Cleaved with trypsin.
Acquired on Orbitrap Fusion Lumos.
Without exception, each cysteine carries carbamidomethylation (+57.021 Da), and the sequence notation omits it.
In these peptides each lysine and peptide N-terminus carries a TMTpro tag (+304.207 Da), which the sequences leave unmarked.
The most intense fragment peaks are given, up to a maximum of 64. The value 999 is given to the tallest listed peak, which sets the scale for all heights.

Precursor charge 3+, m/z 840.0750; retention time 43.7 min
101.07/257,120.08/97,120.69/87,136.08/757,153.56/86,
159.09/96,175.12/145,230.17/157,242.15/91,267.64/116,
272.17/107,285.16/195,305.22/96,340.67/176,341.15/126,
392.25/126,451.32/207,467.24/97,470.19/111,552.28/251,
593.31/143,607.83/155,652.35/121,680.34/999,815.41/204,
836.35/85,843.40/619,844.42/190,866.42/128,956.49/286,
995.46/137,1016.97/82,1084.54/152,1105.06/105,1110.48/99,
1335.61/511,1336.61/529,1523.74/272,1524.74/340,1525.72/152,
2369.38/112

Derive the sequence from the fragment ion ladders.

Precursor m/z 840.0750 at 3+ works out to 2517.203 Da neutral mass.

The y ions, taken from the C-terminus, build up from water plus a proton (19.018):
y1 175.12: +156.10 = R
y2 272.17: +97.05 = P
y? 593.31: +321.14 = a gap (residues unknown)
y? 866.42: +273.11 = maybe C(+57.02) + L/I, or S + W; order not shown
y? 995.46: +129.04 = E
y? 1110.48: +115.02 = D
y? 1335.61: +225.13 = maybe P + Q; order not shown
Mass difference, last y ion to MH+: 1182.60 = a gap (residues unknown)

b series read N-terminus first; origin at a proton (1.007):
b1 392.25: +391.24 = S with the terminal +304.21
b2 552.28: +160.03 = C(+57.02)
b3 680.34: +128.06 = Q
b4 843.40: +163.06 = Y
b5 956.49: +113.09 = L/I
b6 1084.54: +128.05 = Q
b? 1523.74: +439.20 = a gap (residues unknown)

Given the precursor mass, the b ion at 1084.54 and the y ion at 1335.61 break bonds that are 99.07 apart: V

Sequence with mass gaps: SCQYLQV(225.13 Da)DE(273.11 Da)(321.14 Da)PR. L = Leu or Ile.

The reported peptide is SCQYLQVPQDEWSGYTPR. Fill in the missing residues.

- PQ: calculated 225.111, observed 225.13
- WS: calculated 273.111, observed 273.11
- GYT: calculated 321.132, observed 321.14
Calculated mass 2517.192 Da; observed 2517.203 Da.

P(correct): 99%
Peak labels:
101.07,Q immonium
136.08,Y immonium
159.09,W immonium
175.12,y1
272.17,y2
340.67,y6++
341.15,int(PQD)
392.25,b1
470.19,int(PQDE)
552.28,b2
593.31,y5
652.35,a3
680.34,b3
843.40,b4
866.42,y7
956.49,b5
995.46,y8
1084.54,b6
1110.48,y9
1335.61,y11
1336.61,y11 isotope
1523.74,b10
1524.74,b10 isotope